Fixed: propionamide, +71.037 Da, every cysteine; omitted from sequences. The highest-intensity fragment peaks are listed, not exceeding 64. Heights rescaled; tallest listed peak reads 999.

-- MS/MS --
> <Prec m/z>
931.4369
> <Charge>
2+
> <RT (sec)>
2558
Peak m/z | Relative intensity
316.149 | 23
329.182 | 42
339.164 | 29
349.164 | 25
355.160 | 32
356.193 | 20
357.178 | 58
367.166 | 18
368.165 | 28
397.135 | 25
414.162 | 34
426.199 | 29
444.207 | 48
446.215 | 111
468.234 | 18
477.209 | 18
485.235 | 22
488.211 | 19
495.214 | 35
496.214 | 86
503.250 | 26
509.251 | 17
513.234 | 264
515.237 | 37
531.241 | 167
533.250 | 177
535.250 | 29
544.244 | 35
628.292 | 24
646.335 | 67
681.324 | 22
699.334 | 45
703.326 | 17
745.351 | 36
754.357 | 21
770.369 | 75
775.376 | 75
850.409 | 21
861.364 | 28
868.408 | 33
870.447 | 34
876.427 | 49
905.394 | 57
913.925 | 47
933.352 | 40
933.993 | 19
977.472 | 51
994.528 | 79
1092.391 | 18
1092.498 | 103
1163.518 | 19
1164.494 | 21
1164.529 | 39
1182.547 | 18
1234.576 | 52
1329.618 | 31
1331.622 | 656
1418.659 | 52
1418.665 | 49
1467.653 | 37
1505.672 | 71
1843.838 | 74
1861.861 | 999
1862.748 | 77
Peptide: AGVESSPAADTTELSPCR
Confidence: firm, 99%
Also possible: none in contention
Modified residues: only the fixed ones; Elemental formula: C75H124N22O31S; Explained intensity: 74%; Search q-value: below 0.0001; Protein match: Ras-specific guanine nucleotide-releasing factor 2 (RASGRF2, O14827); Stretches of unproven order: A1-E4, C17-R18
Labelled peaks: 349.164 y2, 446.215 y3, 533.250 y4, 646.335 y5, 775.376 y6, 876.427 y7, 977.472 y8, 1092.498 y9, 1234.576 y11, 1331.622 y12, 1418.659 y13, 1505.672 y14, 357.178 b4, 444.207 b5, 531.241 b6, 628.292 b7, 699.334 b8, 770.369 b9, 1329.618 b14, 515.237 y4-18, 339.164 b4-18, 426.199 b5-18, 513.234 b6-18, 681.324 b8-18, 329.182 a4, 503.250 a6, 1861.861 precursor, 316.149 int VES, 355.160 int PAAD

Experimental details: organism=Homo sapiens. The sample: material: cerebral cortex; clinical group: chronic traumatic encephalopathy; extract: sarkosyl-insoluble fraction. Peptides were produced with trypsin as the protease. Spectrometer: timsTOF Pro.